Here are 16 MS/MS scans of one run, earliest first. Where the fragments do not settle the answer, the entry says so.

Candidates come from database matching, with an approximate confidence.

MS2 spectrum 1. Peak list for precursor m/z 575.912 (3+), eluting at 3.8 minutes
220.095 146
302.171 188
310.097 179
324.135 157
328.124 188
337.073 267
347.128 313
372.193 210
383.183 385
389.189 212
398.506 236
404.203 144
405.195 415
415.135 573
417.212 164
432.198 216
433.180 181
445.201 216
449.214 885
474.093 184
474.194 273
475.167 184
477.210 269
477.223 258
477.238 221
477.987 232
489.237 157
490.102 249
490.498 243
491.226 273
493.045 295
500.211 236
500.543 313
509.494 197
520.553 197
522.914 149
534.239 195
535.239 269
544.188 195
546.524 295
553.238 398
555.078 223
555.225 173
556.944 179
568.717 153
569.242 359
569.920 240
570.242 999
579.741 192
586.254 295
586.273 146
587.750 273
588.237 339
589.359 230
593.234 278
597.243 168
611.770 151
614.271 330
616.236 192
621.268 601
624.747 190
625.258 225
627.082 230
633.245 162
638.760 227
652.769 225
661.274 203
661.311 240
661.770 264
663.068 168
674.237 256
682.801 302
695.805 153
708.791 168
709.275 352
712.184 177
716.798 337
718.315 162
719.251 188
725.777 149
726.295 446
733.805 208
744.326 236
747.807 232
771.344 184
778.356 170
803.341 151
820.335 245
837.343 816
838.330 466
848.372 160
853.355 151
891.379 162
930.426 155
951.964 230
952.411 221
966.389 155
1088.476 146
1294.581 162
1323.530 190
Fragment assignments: no ion series assigned
Interpretation: none found
Measured neutral mass: 1724.714 Da

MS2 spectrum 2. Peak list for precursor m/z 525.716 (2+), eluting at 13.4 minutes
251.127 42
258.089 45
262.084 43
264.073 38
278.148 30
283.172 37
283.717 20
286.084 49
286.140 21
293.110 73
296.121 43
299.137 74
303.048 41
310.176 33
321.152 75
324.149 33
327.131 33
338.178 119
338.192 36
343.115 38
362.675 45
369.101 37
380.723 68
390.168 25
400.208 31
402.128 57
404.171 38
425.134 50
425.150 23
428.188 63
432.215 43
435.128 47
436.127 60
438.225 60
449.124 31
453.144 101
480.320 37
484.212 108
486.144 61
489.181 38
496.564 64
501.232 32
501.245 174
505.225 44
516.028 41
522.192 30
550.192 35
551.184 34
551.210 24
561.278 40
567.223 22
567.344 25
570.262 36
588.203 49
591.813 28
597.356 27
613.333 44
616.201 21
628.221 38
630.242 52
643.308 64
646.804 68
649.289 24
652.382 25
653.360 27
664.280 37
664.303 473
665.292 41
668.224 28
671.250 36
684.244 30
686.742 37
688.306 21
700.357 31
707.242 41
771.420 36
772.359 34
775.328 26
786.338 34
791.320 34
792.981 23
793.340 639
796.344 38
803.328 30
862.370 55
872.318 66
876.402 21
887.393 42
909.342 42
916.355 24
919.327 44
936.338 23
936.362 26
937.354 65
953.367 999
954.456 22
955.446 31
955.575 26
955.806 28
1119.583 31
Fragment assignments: 258.09 b2; 293.11 int EY; 299.14 int YY-CO; 321.15 y2-NH3; 327.13 int YY; 338.18 y2; 484.21 y3-NH3; 501.25 y3; 550.19 b4; 616.20 int C[Carbamidomethyl]EYY; 664.30 y4; 775.33 y5-H2O; 793.34 y5; 936.34 y6-NH3; 953.37 y6
Interpretation: PC[Carbamidomethyl]EYYYR
Reliability: very strong
Chemical formula: C48H63N11O14S
Monoisotopic mass: 1049.4277 Da
Measured neutral mass: 1049.417 Da

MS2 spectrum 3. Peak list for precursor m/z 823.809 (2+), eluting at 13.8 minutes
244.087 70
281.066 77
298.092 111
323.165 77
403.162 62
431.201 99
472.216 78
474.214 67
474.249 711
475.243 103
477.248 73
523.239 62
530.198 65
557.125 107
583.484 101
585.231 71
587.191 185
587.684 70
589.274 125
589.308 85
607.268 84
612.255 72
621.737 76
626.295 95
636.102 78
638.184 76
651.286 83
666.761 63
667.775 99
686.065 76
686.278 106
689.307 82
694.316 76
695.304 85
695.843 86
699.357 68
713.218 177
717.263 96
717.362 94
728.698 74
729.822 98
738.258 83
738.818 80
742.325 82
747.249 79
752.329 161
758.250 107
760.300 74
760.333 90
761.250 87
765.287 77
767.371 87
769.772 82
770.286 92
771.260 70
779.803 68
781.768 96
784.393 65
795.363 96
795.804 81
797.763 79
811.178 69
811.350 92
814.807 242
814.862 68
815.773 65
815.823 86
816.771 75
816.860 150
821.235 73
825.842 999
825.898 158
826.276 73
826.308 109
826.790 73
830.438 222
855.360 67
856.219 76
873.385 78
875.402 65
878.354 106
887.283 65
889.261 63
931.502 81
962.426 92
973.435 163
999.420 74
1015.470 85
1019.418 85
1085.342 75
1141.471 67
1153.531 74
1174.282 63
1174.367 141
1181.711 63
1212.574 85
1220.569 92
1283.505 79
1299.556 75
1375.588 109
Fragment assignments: 298.09 b2; 474.25 y4; 585.23 y10-NH3++; 587.19 b9++; 589.27 y5; 666.76 y11-NH3++; 686.28 y6-NH3; 742.33 y7-H2O; 758.25 b5; 760.33 y7; 814.81 p-H2O++; 887.28 b6
Interpretation: C[Carbamidomethyl]HYC[Carbamidomethyl]HEGNDPETK
Reliability: weak
Measured neutral mass: 1645.603 Da

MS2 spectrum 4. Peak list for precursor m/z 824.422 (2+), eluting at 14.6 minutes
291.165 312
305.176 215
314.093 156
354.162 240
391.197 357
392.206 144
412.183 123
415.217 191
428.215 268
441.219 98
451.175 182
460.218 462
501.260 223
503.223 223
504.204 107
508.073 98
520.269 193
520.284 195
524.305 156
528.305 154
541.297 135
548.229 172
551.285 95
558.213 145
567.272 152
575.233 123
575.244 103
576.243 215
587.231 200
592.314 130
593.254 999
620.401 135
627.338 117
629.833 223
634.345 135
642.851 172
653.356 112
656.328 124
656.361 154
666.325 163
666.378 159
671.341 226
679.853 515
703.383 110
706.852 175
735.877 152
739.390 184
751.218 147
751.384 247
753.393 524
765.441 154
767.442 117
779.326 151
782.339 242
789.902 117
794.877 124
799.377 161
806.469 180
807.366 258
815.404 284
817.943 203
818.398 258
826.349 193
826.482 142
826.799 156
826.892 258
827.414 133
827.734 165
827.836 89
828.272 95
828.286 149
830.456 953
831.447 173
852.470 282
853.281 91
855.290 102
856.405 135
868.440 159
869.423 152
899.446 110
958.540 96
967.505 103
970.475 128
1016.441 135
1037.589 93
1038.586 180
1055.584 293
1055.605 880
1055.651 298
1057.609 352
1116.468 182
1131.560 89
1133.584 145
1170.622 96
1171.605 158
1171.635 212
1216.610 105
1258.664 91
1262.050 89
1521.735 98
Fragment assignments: 291.17 y3; 391.20 b4; 428.22 int SDPK; 460.22 b5-H2O; 501.26 y5-H2O; 528.31 y10++; 575.24 b6-H2O; 593.25 b6; 666.38 int PKPTIE; 671.34 y13-NH3++; 679.85 y13++; 751.38 b15++; 753.39 y14++; 818.40 b8; 830.46 y8; 958.54 y9; 1037.59 y10-H2O; 1038.59 y10-NH3; 1055.61 y10; 1170.62 y11
Interpretation: AAFTSDPKPTIEVSGK
Reliability: very strong
Chemical formula: C73H118N18O25
Monoisotopic mass: 1646.8516 Da
Measured neutral mass: 1646.829 Da

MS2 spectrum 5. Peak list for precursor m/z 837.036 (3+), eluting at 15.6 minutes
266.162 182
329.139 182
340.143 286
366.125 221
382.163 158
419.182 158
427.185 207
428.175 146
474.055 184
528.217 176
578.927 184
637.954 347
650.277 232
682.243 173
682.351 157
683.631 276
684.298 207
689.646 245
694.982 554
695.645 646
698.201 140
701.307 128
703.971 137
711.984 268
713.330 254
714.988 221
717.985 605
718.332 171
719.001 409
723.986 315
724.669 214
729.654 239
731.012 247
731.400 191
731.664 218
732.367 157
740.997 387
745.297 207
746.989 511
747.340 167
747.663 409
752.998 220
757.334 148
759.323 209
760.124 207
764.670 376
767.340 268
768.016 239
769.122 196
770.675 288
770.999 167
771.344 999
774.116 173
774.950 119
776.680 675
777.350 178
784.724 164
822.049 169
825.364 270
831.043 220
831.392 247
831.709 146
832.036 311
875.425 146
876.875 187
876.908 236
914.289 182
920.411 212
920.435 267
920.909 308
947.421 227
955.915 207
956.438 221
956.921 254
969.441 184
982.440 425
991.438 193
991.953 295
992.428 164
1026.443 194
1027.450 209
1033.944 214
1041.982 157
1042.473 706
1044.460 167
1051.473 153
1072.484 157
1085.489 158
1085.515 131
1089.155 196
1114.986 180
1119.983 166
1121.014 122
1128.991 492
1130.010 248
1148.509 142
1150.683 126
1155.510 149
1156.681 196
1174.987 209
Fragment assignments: 340.14 y3; 427.19 y4; 528.22 y5; 745.30 b6; 747.34 y14++; 757.33 y8; 831.04 p-H2O+++; 876.91 b15++; 920.41 b16++; 920.91 b16++ M+1; 947.42 y18++; 955.92 b17++; 982.44 b18-H2O++; 991.44 b18++; 1041.98 b19++; 1085.49 b20++; 1119.98 b21-H2O++; 1128.99 b21++; 1155.51 b22-H2O++
Interpretation: ERDQSETGLHKPC[Carbamidomethyl]DVSAATSSAY
Reliability: very weak
Measured neutral mass: 2508.086 Da

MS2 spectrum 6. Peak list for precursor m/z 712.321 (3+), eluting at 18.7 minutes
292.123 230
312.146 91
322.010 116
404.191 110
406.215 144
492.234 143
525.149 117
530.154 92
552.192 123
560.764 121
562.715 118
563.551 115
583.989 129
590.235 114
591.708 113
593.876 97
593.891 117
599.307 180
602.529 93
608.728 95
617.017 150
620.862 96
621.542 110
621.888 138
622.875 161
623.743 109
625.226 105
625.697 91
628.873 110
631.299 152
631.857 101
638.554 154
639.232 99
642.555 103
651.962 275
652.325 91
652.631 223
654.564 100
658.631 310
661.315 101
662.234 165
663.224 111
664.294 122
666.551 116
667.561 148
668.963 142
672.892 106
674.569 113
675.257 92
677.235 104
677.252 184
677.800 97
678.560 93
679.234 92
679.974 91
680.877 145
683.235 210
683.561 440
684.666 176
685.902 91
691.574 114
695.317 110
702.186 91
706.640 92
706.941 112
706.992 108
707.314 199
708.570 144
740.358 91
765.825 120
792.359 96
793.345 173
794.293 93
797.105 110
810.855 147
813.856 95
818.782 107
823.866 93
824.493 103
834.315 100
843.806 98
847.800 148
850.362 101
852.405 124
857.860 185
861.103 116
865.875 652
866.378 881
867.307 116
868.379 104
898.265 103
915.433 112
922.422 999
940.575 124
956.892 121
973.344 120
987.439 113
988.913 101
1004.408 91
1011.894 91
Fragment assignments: 292.12 b2; 492.23 b4; 560.76 y9++; 664.29 y5; 706.64 p-NH3+++; 792.36 y6; 813.86 y13-NH3++; 865.88 y14++; 866.38 y14++ M+1; 922.42 y15++
Interpretation: YQISQEEHSQLQEQMEK
Reliability: moderate
Measured neutral mass: 2133.941 Da

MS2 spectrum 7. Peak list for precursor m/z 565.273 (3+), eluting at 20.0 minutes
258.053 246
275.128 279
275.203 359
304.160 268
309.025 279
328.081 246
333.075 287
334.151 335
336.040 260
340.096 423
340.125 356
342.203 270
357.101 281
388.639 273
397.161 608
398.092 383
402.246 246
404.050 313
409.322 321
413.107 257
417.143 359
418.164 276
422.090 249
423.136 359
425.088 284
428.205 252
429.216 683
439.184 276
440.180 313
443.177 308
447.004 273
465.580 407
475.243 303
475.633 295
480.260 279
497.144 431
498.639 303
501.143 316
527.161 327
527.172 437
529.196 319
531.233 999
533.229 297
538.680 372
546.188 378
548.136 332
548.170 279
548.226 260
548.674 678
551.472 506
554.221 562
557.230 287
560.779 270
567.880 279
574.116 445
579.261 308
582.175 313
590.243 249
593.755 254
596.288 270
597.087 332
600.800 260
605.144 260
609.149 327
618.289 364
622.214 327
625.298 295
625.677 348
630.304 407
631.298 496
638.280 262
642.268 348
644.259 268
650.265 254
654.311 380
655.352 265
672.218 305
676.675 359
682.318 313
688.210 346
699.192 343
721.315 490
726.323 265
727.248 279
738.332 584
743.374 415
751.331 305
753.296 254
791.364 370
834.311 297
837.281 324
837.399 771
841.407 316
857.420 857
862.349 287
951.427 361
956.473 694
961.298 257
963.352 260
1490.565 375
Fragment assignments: 429.22 y7++; 531.23 y4; 630.30 y5; 650.27 b6-NH3; 721.32 b7-NH3; 738.33 b7; 743.37 y6; 837.40 b8; 857.42 y7; 951.43 b9; 956.47 y8
Interpretation: LQ[Ammonia-loss]AQQDAVNIVC[Carbamidomethyl]HSK
Reliability: very weak
Alternative assignments: LQAQ[Ammonia-loss]QDAVNIVC[Carbamidomethyl]HSK [very weak]; LQAQQ[Ammonia-loss]DAVNIVC[Carbamidomethyl]HSK [very weak]
Measured neutral mass: 1692.797 Da

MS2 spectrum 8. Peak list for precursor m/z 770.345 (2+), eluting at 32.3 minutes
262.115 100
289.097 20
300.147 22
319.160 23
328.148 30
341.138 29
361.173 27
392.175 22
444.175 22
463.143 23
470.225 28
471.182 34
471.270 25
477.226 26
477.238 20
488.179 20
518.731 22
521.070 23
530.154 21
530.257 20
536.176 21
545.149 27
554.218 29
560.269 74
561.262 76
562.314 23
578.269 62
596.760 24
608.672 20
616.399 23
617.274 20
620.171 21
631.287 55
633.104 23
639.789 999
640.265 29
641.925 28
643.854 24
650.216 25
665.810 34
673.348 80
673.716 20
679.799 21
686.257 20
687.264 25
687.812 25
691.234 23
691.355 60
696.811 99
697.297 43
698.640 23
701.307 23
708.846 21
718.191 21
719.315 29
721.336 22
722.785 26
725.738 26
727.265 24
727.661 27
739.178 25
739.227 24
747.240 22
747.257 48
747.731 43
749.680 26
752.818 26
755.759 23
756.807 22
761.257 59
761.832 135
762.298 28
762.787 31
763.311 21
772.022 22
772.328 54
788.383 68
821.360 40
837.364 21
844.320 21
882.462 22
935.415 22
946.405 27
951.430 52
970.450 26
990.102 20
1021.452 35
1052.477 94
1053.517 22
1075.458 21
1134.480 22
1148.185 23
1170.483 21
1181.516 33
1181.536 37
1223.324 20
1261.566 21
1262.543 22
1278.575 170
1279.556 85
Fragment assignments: no ion series assigned
Interpretation: none found
Measured neutral mass: 1538.675 Da

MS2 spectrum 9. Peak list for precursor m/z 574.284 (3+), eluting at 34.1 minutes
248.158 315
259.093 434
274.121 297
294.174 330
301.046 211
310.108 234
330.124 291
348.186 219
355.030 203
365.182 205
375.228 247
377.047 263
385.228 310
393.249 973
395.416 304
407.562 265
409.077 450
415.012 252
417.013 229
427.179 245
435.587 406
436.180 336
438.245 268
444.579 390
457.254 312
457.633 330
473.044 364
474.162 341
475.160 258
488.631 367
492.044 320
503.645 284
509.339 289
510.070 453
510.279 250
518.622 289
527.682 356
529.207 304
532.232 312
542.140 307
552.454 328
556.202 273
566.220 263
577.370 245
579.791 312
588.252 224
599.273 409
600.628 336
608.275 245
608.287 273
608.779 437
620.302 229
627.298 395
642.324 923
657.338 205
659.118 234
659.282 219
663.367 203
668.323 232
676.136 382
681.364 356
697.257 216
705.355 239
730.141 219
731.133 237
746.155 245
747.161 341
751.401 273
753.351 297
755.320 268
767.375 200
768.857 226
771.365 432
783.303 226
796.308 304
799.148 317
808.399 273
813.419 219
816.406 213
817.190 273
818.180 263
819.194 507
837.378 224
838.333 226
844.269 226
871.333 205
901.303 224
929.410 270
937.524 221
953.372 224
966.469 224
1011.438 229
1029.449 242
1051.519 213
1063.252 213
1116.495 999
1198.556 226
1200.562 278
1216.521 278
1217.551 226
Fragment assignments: 248.16 y2; 438.25 y4-H2O; 599.27 y10-H2O++; 608.29 y10++; 642.32 y5; 753.35 y6-H2O; 768.86 y13++; 771.37 y6; 816.41 y14-H2O++; 1011.44 y8-H2O; 1029.45 y8; 1116.50 y9
Interpretation: ALQ[Ammonia-loss]PIVSEEEWAHTK
Reliability: moderate
Measured neutral mass: 1719.830 Da

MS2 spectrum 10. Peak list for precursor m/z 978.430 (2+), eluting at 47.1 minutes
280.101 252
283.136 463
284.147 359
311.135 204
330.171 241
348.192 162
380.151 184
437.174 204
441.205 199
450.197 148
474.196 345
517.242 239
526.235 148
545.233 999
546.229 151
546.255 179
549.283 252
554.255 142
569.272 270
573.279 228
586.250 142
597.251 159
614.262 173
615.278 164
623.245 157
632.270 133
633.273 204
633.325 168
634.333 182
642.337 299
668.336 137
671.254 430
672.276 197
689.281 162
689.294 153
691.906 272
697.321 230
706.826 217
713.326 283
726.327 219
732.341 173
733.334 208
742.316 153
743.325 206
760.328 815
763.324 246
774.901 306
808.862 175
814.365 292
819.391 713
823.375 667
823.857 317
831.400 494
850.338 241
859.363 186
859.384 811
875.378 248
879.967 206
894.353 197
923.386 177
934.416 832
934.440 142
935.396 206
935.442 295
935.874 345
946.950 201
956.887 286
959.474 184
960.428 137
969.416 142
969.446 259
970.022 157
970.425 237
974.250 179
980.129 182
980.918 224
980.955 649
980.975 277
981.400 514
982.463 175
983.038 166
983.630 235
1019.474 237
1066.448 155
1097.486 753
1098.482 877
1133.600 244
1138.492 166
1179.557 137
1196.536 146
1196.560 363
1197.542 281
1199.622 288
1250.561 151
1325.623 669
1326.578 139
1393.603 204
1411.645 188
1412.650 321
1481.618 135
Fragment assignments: no ion series assigned
Interpretation: no reliable match
Measured neutral mass: 1954.845 Da

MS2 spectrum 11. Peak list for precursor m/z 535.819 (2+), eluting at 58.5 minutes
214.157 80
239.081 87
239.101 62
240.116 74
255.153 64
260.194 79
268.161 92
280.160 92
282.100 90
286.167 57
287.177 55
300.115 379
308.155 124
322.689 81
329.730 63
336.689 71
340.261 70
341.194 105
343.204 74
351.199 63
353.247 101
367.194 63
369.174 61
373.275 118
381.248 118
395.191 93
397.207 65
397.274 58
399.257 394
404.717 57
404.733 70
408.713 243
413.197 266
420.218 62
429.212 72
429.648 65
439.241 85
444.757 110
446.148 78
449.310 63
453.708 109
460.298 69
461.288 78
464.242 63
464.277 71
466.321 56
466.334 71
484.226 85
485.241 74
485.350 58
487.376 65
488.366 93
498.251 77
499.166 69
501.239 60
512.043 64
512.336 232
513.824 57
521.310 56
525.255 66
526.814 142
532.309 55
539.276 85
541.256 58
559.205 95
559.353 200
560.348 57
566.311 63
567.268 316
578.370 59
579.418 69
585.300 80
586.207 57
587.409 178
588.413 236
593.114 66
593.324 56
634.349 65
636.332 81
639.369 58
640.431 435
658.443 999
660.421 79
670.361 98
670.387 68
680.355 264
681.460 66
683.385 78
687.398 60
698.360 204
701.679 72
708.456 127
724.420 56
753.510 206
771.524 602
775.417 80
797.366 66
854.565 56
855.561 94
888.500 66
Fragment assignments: 260.19 y2; 268.16 int T[Dehydrated]IA; 282.10 b3-H2O; 300.12 b3; 329.73 y6++; 373.28 y3; 395.19 b4-H2O; 399.26 int IATI; 413.20 b4; 484.23 b5; 526.81 p-H2O++; 567.27 b6-H2O; 587.41 y5; 640.43 y6-H2O; 658.44 y6; 680.36 b7-H2O; 698.36 b7; 753.51 y7-H2O; 771.52 y7; 854.57 y8
Interpretation: DTT[Dehydrated]IATILLK
Reliability: very weak
Alternative assignments: DTT[Dehydrated]LATILLK [very weak]; DT[Dehydrated]TIATILLK [very weak]; D[Dehydrated]TTIATILLK [very weak]
Measured neutral mass: 1069.623 Da

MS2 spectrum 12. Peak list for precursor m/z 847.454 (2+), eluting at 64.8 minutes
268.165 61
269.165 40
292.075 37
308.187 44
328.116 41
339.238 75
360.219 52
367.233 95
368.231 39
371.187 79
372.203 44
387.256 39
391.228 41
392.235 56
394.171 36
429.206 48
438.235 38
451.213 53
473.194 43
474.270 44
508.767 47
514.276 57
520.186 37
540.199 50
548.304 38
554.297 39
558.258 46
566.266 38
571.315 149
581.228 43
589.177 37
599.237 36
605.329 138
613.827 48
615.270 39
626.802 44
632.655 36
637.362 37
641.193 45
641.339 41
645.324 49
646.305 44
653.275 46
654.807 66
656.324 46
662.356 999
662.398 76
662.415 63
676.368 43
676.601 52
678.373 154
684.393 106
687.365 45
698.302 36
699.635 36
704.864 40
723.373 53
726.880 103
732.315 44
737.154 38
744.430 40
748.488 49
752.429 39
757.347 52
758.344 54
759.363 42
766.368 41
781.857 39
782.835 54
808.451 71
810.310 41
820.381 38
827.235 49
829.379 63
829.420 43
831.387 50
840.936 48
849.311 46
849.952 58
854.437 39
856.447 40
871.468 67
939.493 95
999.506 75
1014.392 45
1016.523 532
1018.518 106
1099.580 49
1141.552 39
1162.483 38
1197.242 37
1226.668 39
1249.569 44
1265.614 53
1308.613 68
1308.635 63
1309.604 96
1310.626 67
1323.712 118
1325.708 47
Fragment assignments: 368.23 y3-NH3; 371.19 b3; 451.21 b4-NH3; 508.77 y9++; 548.30 y4; 605.33 y5; 613.83 y11++; 662.36 y12++; 676.37 y6; 678.37 b6; 726.88 y13++; 999.51 y9-NH3; 1016.52 y9; 1018.52 b9; 1226.67 y11; 1323.71 y12
Interpretation: LQEPPIPGWAGYLPR
Reliability: moderate
Measured neutral mass: 1692.893 Da

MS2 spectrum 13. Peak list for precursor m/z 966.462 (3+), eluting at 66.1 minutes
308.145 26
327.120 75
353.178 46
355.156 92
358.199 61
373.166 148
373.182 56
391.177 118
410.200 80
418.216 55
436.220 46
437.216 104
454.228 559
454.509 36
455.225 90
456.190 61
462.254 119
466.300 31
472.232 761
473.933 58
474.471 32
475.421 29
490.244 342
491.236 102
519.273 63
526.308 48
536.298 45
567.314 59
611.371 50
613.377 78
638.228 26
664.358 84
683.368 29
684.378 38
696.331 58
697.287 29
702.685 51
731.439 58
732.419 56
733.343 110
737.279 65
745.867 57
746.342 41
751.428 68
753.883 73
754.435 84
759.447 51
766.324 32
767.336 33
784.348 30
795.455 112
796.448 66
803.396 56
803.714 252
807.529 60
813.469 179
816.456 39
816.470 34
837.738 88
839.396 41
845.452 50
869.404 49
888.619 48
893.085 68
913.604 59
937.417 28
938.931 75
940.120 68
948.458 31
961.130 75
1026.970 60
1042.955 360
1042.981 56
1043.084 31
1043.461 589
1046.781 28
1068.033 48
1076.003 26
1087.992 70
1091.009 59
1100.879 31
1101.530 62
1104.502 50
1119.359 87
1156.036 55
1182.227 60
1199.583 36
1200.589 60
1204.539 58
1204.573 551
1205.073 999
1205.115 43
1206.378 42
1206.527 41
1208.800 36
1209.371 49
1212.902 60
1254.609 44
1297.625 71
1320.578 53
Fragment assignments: 373.17 b4-H2O; 391.18 b4; 462.25 a5; 472.23 b5-H2O; 490.24 b5; 519.27 y5; 697.29 int PNN[Deamidated]C[Carbamidomethyl]PL; 766.32 y7; 795.46 b8-H2O; 813.47 b8; 937.42 y17++; 1042.98 y19++; 1091.01 y20-NH3++; 1156.04 y21++; 1204.57 y22++; 1205.07 y22++ M+1; 1297.63 y24++
Interpretation: TTTSVPLLPNN[Deamidated]C[Carbamidomethyl]PLDVSHAIC[Carbamidomethyl]SIGDSK
Reliability: weak
Alternative assignments: TTTSVPLLPN[Deamidated]NC[Carbamidomethyl]PLDVSHAIC[Carbamidomethyl]SIGDSK [very weak]
Measured neutral mass: 2896.364 Da

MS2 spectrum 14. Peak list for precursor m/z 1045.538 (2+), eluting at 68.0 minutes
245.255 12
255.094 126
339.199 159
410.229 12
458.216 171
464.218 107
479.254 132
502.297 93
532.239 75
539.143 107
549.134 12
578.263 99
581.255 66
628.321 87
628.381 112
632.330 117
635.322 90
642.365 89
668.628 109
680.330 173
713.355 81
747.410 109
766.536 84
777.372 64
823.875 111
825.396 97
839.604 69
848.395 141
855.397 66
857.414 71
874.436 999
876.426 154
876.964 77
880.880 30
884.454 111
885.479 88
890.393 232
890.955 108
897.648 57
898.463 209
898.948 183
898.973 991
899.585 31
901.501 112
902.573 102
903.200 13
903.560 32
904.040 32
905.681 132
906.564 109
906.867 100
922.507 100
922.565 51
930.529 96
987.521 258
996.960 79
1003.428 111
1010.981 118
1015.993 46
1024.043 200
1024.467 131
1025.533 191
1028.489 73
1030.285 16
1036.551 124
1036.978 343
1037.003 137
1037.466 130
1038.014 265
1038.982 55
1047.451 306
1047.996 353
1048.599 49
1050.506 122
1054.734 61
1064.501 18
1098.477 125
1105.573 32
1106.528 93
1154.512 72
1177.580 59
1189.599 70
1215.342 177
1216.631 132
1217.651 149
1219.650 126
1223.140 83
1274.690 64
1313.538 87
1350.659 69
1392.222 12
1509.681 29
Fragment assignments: 339.20 int PLQ; 479.25 y4; 680.33 y6; 713.36 b6-NH3; 777.37 y7; 857.41 y8-NH3; 874.44 y8; 884.45 b7-NH3; 898.46 y16++; 901.50 b7; 987.52 y9; 1036.55 p-H2O++; 1189.60 y11; 1216.63 b10
Interpretation: FFPPLQK[Carbamyl]AMLPPNSFQGK
Reliability: weak
Measured neutral mass: 2089.061 Da

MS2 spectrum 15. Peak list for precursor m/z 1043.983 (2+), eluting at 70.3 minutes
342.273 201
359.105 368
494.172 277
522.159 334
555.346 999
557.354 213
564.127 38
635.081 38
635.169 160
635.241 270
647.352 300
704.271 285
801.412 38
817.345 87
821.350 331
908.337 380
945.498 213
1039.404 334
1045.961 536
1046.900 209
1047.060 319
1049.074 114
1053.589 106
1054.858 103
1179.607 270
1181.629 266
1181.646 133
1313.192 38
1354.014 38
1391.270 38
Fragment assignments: 359.11 b3; 522.16 b4; 555.35 y5; 635.24 b5; 1039.40 b8; 1179.61 y10
Interpretation: C[Carbamidomethyl]SQ[Ammonia-loss]YLC[Carbamidomethyl]IMHEINPPITK
Reliability: weak
Measured neutral mass: 2085.951 Da

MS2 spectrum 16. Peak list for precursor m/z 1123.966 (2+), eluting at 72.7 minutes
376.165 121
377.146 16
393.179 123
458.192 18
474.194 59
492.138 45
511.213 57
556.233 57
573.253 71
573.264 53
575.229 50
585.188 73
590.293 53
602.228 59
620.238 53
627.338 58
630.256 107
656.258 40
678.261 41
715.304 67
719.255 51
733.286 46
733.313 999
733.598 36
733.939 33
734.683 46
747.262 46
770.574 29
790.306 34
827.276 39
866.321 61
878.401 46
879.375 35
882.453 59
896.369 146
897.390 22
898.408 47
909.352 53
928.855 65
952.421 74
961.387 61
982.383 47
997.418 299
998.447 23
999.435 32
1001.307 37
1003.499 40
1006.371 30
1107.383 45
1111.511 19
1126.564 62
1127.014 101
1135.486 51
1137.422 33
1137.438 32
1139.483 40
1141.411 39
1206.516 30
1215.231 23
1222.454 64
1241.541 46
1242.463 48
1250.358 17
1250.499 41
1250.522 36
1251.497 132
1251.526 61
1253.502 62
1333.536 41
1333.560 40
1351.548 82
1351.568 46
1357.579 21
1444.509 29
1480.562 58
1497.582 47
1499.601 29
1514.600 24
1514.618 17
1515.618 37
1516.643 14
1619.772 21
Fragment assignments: 377.15 b3; 393.18 y3; 474.19 b4; 556.23 b5-NH3; 573.26 b5; 715.30 y6-H2O; 733.29 b6; 733.31 y6; 790.31 b7; 896.37 y7; 997.42 y8; 1006.37 b9; 1137.44 b10; 1241.54 y10; 1250.52 b11; 1333.56 b12-H2O; 1351.57 b12; 1497.58 b13-NH3; 1514.62 b13
Interpretation: DFNPVC[Carbamidomethyl]GTDMITYPNEC[Carbamidomethyl]TL
Reliability: very strong
Chemical formula: C95H143N23O34S3
Monoisotopic mass: 2245.9330 Da
Measured neutral mass: 2245.917 Da

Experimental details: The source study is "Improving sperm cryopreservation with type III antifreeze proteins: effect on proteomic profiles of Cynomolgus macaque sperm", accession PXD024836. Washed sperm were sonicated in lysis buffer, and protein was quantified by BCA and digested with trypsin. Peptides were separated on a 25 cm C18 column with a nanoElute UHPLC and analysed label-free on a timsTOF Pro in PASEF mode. Sample conditions: organism: Macaca fascicularis; material: sperm. The enzyme used for digestion was trypsin. Instrument used: timsTOF Pro.